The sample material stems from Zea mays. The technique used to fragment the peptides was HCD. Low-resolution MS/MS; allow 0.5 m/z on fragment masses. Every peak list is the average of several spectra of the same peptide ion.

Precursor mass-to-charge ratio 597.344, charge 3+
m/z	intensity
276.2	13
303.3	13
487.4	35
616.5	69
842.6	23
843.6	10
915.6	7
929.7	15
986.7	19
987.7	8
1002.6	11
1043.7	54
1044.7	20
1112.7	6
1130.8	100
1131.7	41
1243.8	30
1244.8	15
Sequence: GAFTAVLSGGSLIEALRK (0.99)
Modified residues: none | Molecular formula: C80H136N22O24 | Intensity explained: 96% | Cleavages seen: 10 of 17 | Order not fixed by the main ion series: G1-F3, T4-V6, A15-L16, R17-K18
Interpreted peaks:
y2: 303.3
y4: 487.4
y5: 616.5
y7: 842.6
y8: 929.7
y9: 986.7
y10: 1043.7
y11: 1130.8
y12: 1243.8
b3: 276.2
y11-H2O: 1112.7
y7 isotope: 843.6
y9 isotope: 987.7
y10 isotope: 1044.7
y11 isotope: 1131.7
y12 isotope: 1244.8